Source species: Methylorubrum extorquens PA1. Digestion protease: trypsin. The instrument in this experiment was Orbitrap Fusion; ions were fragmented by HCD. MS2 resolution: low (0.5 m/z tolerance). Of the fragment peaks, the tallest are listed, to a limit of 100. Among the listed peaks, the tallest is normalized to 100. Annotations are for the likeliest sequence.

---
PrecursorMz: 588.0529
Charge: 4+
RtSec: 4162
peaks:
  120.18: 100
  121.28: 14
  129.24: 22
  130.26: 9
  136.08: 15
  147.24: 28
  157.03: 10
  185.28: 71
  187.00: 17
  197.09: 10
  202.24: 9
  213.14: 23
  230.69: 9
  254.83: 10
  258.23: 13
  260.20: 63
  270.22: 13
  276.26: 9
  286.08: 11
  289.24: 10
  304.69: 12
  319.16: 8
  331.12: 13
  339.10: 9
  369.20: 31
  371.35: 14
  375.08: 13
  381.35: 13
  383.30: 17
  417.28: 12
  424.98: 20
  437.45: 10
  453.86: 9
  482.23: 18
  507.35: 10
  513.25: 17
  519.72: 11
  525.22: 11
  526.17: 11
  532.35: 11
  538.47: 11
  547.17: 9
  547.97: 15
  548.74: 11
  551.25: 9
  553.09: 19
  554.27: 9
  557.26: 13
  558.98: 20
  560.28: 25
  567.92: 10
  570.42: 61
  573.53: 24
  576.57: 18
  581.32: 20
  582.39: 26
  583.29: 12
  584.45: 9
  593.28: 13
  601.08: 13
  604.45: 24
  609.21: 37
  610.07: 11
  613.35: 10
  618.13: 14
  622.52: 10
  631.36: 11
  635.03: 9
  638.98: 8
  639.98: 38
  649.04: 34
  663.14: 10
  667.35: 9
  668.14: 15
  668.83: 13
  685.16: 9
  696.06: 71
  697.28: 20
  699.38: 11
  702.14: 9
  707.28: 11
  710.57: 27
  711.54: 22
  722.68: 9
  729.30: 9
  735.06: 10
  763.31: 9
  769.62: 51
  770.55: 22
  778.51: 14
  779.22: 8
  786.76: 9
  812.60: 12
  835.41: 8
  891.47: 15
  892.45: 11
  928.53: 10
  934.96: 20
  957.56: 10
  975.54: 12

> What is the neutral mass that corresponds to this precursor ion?
2348.182 Da, the result of (m/z minus 1.00728) times 4.

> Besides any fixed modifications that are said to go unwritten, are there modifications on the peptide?
Yes, it bears carbamidomethylation on C14.

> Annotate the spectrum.
147.24 [y1] | 260.20 [y2] | 375.08 [y3] | 538.47 [y4] | 609.21 [y5] | 710.57 [y6] | 667.35 [y11++] | 696.06 [y12++] | 769.62 [y13++] | 213.14 [b2] | 369.20 [b4] | 482.23 [b5] | 622.52 [b13++] | 185.28 [a2 or b4++] | 120.18 [Imm-F] | 136.08 [Imm-Y] | 610.07 [y5 iso1]

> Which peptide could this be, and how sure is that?
VIVGISGGEFGVQC[+57.0215]HVTAYDLK [almost certain]

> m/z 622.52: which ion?
The peak at m/z 622.52 comes from b13++, that is, the first 13 residues (VIVGISGGEFGVQ), charge 2+.

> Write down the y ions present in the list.
y1, y2, y3, y4, y5, y6, y11, y12 and y13.

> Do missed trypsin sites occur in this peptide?
There are none.